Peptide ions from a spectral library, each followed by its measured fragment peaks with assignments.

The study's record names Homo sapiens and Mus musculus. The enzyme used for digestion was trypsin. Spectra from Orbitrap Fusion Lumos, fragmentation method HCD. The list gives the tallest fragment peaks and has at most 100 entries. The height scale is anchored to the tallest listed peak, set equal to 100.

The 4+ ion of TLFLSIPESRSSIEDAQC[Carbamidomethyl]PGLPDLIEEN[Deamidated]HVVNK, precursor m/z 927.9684
BEGIN PEAKS
147.113; 7% y(1)
147.961; 6%
147.970; 8%
147.979; 13%
147.988; 14%
147.997; 36%
148.007; 19%
148.016; 15%
148.024; 7%
155.081; 10% int(PG)
173.128; 7%
178.273; 23%
178.283; 21%
187.144; 70% a(2)
213.087; 9% int(PD)
215.139; 53% b(2)
226.119; 9%
227.176; 7% int(LI)
233.164; 11%
261.158; 25% y(2)
268.165; 10% int(PGL)
315.114; 14% int(C[Carbamidomethyl]PG)
317.187; 10%
326.172; 14% int(LPD)
330.181; 13% int(FLS-H2O)
348.192; 11% int(FLS)
360.225; 11% y(3)
362.208; 41% b(3)
379.234; 11%
397.245; 7%
428.197; 8% int(C[Carbamidomethyl]PGL)
431.230; 12%
459.294; 7% y(4)
475.293; 8% b(4)
526.303; 6%
544.313; 24% b(5)-H2O
562.323; 9% b(5)
596.351; 21% y(5)
657.399; 11% b(6)-H2O
667.299; 6%
687.351; 8%
695.354; 9% y(12)-H2O²⁺
703.868; 18%
704.363; 31% y(12)²⁺
711.381; 14% y(6)
716.711; 13%
737.147; 8%
741.399; 6%
757.836; 7%
768.104; 6%
792.100; 6%
800.378; 10%
807.061; 7%
814.866; 7%
822.411; 7% y(7)-H2O
830.461; 6%
837.449; 13%
837.940; 33% y(15)²⁺
840.420; 9% y(7)
854.140; 8%
886.423; 10%
891.487; 9%
891.821; 17%
901.717; 8%
917.947; 11% y(16)²⁺
929.851; 8%
935.487; 7%
949.438; 8%
957.493; 7%
968.480; 6%
969.466; 15% y(8)
1001.456; 15%
1012.155; 15% y(27)³⁺
1030.520; 7%
1048.501; 9%
1072.489; 8%
1079.204; 6%
1082.543; 12% y(9)
1146.578; 6%
1147.572; 8%
1195.630; 10% y(10)
1200.550; 27%
1239.967; 6%
1269.570; 11%
1314.655; 7%
1360.584; 14%
1361.575; 15%
1388.118; 6%
1389.707; 16% y(12)-H2O
1400.673; 9%
1406.726; 33%
1407.716; 100% y(12)
1514.646; 7%
1560.688; 8%
1627.739; 11%
1628.735; 16%
1660.833; 6%
1673.873; 11%
1674.870; 32% y(15)
1827.864; 7%
END PEAKS
Confidence: confident

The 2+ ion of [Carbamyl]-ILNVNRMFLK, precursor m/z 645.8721
BEGIN PEAKS
147.113; 67% y(1)
157.097; 56% b(1)
159.092; 11%
169.133; 7%
178.275; 70%
178.285; 16%
191.118; 9%
199.108; 7%
199.180; 9%
200.139; 6% int(LN-CO)
226.119; 8%
228.134; 15% int(LN)
241.155; 8%
242.187; 8% a(2)
246.181; 7%
260.197; 38% y(2)
270.181; 33% b(2)
294.181; 11%
312.154; 6%
341.219; 11%
377.222; 22% b(6)²⁺
384.224; 13% b(3)
407.266; 15% y(3)
495.250; 7%
511.286; 20% y(8)²⁺
515.256; 6%
533.266; 7%
533.599; 11%
538.305; 6% y(4)
541.310; 8%
567.827; 100% y(9)²⁺
598.823; 7%
624.368; 87%
630.352; 9%
635.331; 8%
637.358; 47% prec-NH3²⁺
654.350; 6%
656.339; 12%
675.365; 9%
683.385; 8%
683.884; 9%
688.376; 15%
691.856; 22%
694.407; 9% y(5)
696.889; 21%
697.385; 22%
705.893; 22%
740.402; 12%
753.434; 19% b(6)
760.420; 8%
773.389; 22%
773.893; 24%
774.157; 9%
774.405; 25%
774.916; 13%
789.937; 12%
790.438; 14%
791.420; 8% y(6)-NH3
793.075; 9%
799.387; 7%
802.452; 9%
803.451; 11%
808.450; 42% y(6)
812.084; 8%
833.450; 29%
841.951; 7%
854.479; 9%
872.717; 9%
872.966; 7%
875.458; 17%
881.966; 31%
884.476; 35% b(7)
889.996; 11%
890.494; 17% y(7)-NH3
899.502; 12%
907.518; 37% y(7)
910.494; 7%
921.508; 9%
925.157; 8%
925.485; 23%
925.984; 30%
939.530; 7%
988.536; 20%
990.002; 8%
990.503; 15%
996.551; 9%
1003.551; 12% a(8)
1004.544; 17% y(8)-NH3
1021.561; 99% y(8)
1031.544; 65% b(8)
1046.546; 30%
1047.048; 46%
1096.587; 8%
1101.622; 12%
1116.636; 20% a(9)
1117.622; 22% y(9)-NH3
1134.644; 55% y(9)
1144.629; 58% b(9)
1162.623; 7%
1282.598; 6%
END PEAKS
Confidence: probable

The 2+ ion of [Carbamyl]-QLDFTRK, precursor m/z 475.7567
BEGIN PEAKS
141.066; 1%
144.077; 22% a(1)
147.113; 8% y(1)
155.045; 3%
172.072; 54% b(1)
178.053; 4%
178.278; 3%
196.145; 2%
197.129; 7%
201.123; 1%
210.025; 2%
214.155; 5%
223.108; 14%
224.139; 2%
225.124; 3%
235.108; 1%
240.135; 32%
241.118; 1%
242.150; 2%
244.093; 2%
244.166; 1%
251.151; 1%
260.197; 2%
268.130; 5% b(2)-NH3
276.169; 15% y(4)²⁺
285.156; 7% b(2)
286.188; 1% y(2)-NH3
297.156; 2%
303.214; 7% y(2)
315.167; 1%
320.125; 1%
333.683; 8% y(5)²⁺
337.151; 9%
338.135; 2%
339.166; 2%
340.151; 3%
348.204; 1%
355.162; 8%
357.178; 1%
372.195; 1%
381.201; 6%
383.157; 15% b(3)-NH3
386.251; 3% y(3)-H2O
387.236; 2% y(3)-NH3
390.225; 7% y(6)²⁺
400.184; 2% b(3)
404.262; 23% y(3)
405.224; 3% int(FTR)
423.235; 11%
426.257; 1%
436.244; 1%
436.735; 5%
445.249; 37%
445.741; 64%
454.254; 13%
458.239; 6%
458.733; 3%
465.203; 2%
467.244; 89% prec-NH3²⁺
469.605; 1%
507.304; 1%
520.252; 3% int(DFTR)
533.320; 3% y(4)-H2O
534.304; 4% y(4)-NH3
538.263; 13%
546.734; 2%
551.330; 78% y(4)
574.793; 1%
583.776; 1%
591.325; 1%
591.827; 2%
603.276; 1%
607.393; 4%
620.352; 1%
633.337; 2%
648.350; 7% y(5)-H2O
648.869; 1%
649.332; 4% y(5)-NH3
651.346; 13%
666.357; 97% y(5)
674.396; 1%
676.341; 1%
678.362; 1%
702.393; 1%
706.358; 1%
744.370; 2%
761.427; 3% y(6)-H2O
762.415; 2% y(6)-NH3
769.379; 2%
779.441; 100% y(6)
787.372; 4% b(6)-NH3
789.425; 3%
804.401; 1% b(6)
805.384; 4%
822.410; 1%
END PEAKS
Confidence: probable